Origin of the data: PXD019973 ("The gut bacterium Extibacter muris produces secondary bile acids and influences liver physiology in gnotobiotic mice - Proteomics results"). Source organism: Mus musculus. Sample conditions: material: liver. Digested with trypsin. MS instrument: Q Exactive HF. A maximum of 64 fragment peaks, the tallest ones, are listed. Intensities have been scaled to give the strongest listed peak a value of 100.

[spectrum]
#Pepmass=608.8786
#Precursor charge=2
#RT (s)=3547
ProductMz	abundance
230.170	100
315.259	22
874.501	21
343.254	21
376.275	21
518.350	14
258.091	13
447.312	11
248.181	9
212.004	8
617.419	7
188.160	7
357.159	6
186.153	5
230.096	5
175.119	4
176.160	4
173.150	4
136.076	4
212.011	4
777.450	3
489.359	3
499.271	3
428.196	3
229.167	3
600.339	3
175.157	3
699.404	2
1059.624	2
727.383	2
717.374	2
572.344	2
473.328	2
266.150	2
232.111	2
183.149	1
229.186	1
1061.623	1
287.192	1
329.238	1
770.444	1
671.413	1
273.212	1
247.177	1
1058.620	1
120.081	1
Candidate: [TMT6plex]-LPC[Carbamidomethyl]VAAK[TMT6plex]
Estimated confidence: confident, 99%
Modifications: a TMT 6/10/11-plex tag on the N-terminus, carbamidomethylation on C3 and a TMT 6/10/11-plex tag on K7 | Theoretical neutral mass: 1215.7415 Da | Intensity explained: 70% | Backbone bonds with an ion: 6 of 6 | Order not fixed by the main ion series: none
Fragment annotation: 376.28 y1+ +K[TMT6plex], 447.31 y2+ +A, 518.35 y3+ +A, 617.42 y4+ +V, 777.45 y5+ +C[Carbamidomethyl], 874.50 y6+ +P, 343.25 b1+ +[TMT6plex]-L, 600.34 b3+ +PC[Carbamidomethyl], 699.40 b4+ +V, 770.44 b5+ +A, 315.26 a1+, 572.34 a3+, 671.41 a4+, 357.16 internal PC[Carbamidomethyl]V, 428.20 internal PC[Carbamidomethyl]VA, 230.17 tag ion